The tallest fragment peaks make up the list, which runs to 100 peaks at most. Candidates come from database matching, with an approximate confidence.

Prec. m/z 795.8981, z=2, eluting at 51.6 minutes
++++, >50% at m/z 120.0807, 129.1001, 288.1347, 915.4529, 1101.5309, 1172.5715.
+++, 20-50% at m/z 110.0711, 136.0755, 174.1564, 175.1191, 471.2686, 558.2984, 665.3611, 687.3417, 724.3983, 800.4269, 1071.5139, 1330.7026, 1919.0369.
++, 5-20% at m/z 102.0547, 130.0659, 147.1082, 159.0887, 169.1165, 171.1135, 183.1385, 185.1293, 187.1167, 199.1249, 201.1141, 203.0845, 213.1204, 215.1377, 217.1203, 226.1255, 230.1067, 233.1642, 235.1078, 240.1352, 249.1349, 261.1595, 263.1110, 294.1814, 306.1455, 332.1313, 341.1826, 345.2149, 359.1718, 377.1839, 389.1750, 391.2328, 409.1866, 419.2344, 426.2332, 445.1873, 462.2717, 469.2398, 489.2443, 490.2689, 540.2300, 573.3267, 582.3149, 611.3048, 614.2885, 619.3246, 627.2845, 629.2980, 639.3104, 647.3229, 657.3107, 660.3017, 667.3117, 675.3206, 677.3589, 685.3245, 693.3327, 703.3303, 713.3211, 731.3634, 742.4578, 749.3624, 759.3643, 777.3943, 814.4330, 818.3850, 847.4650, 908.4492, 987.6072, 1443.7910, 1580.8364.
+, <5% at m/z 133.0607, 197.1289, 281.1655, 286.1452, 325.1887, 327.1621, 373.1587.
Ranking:
#1 GTFIAWDLESPAQR 0.99
Mass error: -1.4 ppm; Bonds covered: 9 of 13; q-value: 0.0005; Measured neutral mass: 1589.782 Da
Ions assigned: imm(E) at 102.0547; imm(F) at 120.0807; y1 at 175.1191; b3-H2O at 288.1347; b3 at 306.1455; a4 at 391.2328; b4 at 419.2344; a5 at 462.2717; y4 at 471.2686; b5 at 490.2689; y5 at 558.2984; y6 at 687.3417; y7 at 800.4269; y8 at 915.4529; y9 at 1101.5309; y10 at 1172.5715
Another precursor seems to contribute: FDTTPQLHLGFQALHQFQVR/3 at m/z 795.08, with y6 at 814.4330; y11 at 1330.7026; y12 at 1443.7910; y13 at 1580.8364; y16 at 1919.0369

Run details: Protein digestion was performed with trypsin.